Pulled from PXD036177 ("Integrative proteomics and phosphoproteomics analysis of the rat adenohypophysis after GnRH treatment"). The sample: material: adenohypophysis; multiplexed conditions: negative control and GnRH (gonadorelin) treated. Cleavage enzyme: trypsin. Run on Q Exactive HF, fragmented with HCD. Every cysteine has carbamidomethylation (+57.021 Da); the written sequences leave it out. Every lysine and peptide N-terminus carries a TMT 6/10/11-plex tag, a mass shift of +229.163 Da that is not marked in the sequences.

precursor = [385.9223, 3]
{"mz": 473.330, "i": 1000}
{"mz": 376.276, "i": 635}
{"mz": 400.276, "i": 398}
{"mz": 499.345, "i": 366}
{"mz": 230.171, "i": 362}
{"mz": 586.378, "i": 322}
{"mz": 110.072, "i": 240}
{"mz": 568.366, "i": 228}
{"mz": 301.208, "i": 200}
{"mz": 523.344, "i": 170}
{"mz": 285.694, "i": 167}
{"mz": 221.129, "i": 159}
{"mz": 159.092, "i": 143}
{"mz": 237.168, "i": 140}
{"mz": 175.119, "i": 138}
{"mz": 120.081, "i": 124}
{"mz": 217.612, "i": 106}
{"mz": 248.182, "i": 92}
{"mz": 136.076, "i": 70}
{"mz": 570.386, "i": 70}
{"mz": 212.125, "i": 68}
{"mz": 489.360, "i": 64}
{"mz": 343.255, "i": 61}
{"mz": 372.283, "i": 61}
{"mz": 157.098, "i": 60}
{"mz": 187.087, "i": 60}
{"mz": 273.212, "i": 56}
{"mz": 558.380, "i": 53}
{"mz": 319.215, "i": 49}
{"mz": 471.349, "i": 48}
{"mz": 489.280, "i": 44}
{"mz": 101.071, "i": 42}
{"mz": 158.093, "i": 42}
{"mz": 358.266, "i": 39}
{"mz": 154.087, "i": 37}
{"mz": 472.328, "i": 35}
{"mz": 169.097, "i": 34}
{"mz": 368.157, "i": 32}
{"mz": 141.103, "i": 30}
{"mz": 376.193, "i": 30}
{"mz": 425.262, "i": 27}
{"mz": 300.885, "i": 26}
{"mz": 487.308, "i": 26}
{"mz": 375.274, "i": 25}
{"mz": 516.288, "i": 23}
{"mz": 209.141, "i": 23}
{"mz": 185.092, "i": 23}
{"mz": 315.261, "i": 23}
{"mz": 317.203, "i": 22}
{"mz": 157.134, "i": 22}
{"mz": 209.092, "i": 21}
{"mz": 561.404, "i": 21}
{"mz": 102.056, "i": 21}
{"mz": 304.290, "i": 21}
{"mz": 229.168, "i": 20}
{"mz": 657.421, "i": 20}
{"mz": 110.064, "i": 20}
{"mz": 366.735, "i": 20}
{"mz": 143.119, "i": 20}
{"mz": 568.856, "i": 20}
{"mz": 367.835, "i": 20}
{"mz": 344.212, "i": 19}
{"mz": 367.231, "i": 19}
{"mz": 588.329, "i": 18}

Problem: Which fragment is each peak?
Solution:
y1 376.276
y2 473.330
y2^2 237.168
y3 570.386
y3^2 285.694
y4 657.421
b1 301.208
b2 400.276
b3 499.345
b4 586.378
y1-H2O 358.266
b4-H2O 568.366
a1 273.212
a2 372.283
a3 471.349
a4 558.380
int SP-CO 157.098
int SP 185.092
intact tag 230.171

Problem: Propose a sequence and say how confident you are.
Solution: AVVSPPK
Confidence: confident
Alternatives: n/a